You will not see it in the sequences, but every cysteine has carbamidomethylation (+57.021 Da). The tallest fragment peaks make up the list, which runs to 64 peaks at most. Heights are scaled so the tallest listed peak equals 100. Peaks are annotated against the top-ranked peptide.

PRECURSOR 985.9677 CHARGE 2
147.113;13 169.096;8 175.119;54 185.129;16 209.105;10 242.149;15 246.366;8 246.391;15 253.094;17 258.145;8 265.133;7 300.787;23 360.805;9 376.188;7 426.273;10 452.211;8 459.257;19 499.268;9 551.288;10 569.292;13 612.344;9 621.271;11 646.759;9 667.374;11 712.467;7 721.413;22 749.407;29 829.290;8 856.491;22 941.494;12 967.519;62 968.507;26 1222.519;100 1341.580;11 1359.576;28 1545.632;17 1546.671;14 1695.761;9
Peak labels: y1 147.11; b2 185.13; y2-H2O 258.15; b4 426.27; int. ALQW 499.27; b5 612.34; y5 621.27; a6 721.41; b6 749.41; y10 1222.52; y11-H2O 1341.58; y11 1359.58; y12 1545.63; b14 1695.76
Peptide call: LALQWHPDNFQSEEEK (high, 90%)
Modifications: none
Elemental formula: C88H127N23O29
Monoisotopic mass: 1969.9170 Da
Explained intensity: 43%
Bonds covered: 7 of 15
From protein: DnaJ homolog subfamily C member 3 (Dnajc3, Q9R0T3)
Location: 417-432
Observed mass: 1969.921 Da

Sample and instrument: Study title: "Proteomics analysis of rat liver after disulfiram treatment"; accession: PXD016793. This one is from Rattus norvegicus. The study asks how long-term dietary disulfiram changes the liver proteome in relation to its anti-obesity effects. Male Sprague-Dawley rats were fed standard diet alone or supplemented with a low or high dose of disulfiram for 12 weeks (8 per group). Livers were analysed by label-free proteomics. Sample conditions: strain: Sprague-Dawley; material: liver; treatment: disulfiram; dose: 100 mg/kg body weight; medium: standard diet; time: 12 weeks. The proteins had been digested by trypsin. For these measurements the instrument was Q Exactive and fragmentation was done by HCD.